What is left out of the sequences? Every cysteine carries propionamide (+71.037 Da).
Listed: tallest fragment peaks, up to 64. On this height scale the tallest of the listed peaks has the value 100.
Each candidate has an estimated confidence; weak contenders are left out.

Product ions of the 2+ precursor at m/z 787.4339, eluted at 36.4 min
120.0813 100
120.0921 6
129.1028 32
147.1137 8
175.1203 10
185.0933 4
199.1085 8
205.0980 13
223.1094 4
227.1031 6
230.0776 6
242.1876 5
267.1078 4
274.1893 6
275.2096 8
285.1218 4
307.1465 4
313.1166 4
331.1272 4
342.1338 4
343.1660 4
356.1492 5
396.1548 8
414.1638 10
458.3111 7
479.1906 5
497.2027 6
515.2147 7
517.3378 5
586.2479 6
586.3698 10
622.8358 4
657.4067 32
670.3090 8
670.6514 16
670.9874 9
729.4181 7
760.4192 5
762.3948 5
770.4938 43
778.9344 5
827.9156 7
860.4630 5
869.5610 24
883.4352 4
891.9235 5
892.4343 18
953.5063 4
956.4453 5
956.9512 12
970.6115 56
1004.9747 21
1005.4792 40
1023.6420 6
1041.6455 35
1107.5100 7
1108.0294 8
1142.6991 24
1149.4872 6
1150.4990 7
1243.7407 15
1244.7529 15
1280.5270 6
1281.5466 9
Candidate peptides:
- GDGTTTATVLAQAIVR	99%
Theoretical neutral mass: 1572.8471 Da; Precursor mass error: +3.9 ppm; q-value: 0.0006; Specificity: one end was not made by the enzyme; Order not fixed by the main ion series: G1-G3, A13-I14
Annotated peaks:
120.0813 100 unknown
120.0921 6 unknown
129.1028 32 unknown
147.1137 8 unknown
175.1203 10 y1
185.0933 4 unknown
199.1085 8 unknown
205.0980 13 unknown
223.1094 4 unknown
227.1031 6 unknown
230.0776 6 b3
242.1876 5 unknown
267.1078 4 unknown
274.1893 6 y2
275.2096 8 unknown
285.1218 4 unknown
307.1465 4 unknown
313.1166 4 b4-H2O
331.1272 4 b4
342.1338 4 unknown
343.1660 4 unknown
356.1492 5 unknown
396.1548 8 unknown
414.1638 10 b5-H2O
458.3111 7 y4
479.1906 5 unknown
497.2027 6 unknown
515.2147 7 b6-H2O
517.3378 5 unknown
586.2479 6 b7-H2O
586.3698 10 y5
622.8358 4 unknown
657.4067 32 y6
670.3090 8 unknown
670.6514 16 unknown
670.9874 9 unknown
729.4181 7 unknown
760.4192 5 unknown
762.3948 5 unknown
770.4938 43 y7
778.9344 5 unknown
827.9156 7 unknown
860.4630 5 unknown
869.5610 24 y8
883.4352 4 unknown
891.9235 5 unknown
892.4343 18 unknown
953.5063 4 unknown
956.4453 5 unknown
956.9512 12 unknown
970.6115 56 y9
1004.9747 21 unknown
1005.4792 40 unknown
1023.6420 6 y10-H2O
1041.6455 35 y10
1107.5100 7 unknown
1108.0294 8 unknown
1142.6991 24 y11
1149.4872 6 unknown
1150.4990 7 unknown
1243.7407 15 y12
1244.7529 15 y12 13C
1280.5270 6 unknown
1281.5466 9 unknown

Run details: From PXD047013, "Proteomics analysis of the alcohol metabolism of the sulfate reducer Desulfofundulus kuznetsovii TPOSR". Species sampled: Desulfofundulus sp. TPOSR. Sample details: strain: TPOSR (DSM 110707); genome: GCF_011393055.1; material: cells; treatment: lactate (20 mM) as electron donor; time: mid-exponential phase. Proteins were proteolysed with trypsin. How were the spectra acquired? On Orbitrap Exploris 480, using HCD.